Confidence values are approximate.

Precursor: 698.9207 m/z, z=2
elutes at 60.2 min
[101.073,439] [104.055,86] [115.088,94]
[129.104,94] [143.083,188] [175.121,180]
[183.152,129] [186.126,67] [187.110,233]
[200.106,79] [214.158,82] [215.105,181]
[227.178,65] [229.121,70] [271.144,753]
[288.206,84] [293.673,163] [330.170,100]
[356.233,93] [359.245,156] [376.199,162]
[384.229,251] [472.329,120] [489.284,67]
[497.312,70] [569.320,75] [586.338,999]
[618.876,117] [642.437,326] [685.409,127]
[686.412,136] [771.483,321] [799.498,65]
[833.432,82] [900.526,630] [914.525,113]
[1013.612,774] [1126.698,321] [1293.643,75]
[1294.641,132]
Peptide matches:
- AAQILEEGLLALR | very high
Theoretical neutral mass: 1395.8086 Da
Backbone bonds with an ion: 10 of 12
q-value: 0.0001
Measured neutral mass: 1395.827 Da
Order not shown by the fragments: G8-L9
Annotation:
| m/z | ion |
|---|---|
| 101.073 | immonium Q |
| 115.088 | a2 |
| 143.083 | b2 |
| 175.121 | y1 |
| 200.106 | int(AQ) |
| 227.178 | int(IL) |
| 271.144 | b3 |
| 288.206 | y2 |
| 356.233 | a4 |
| 359.245 | y3 |
| 384.229 | b4 |
| 472.329 | y4 |
| 497.312 | b5 |
| 618.876 | y11-H2O++ |
| 642.437 | y6 |
| 771.483 | y7 |
| 900.526 | y8 |
| 1013.612 | y9 |
| 1126.698 | y10 |

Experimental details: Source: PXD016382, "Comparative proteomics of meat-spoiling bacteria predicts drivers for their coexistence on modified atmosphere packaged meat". Sample details: material: bacterial cells; medium: meat simulation medium; time: exponential growth phase. Peptides were generated by digestion with trypsin. Instrument: Q Exactive HF-X; fragmentation: HCD.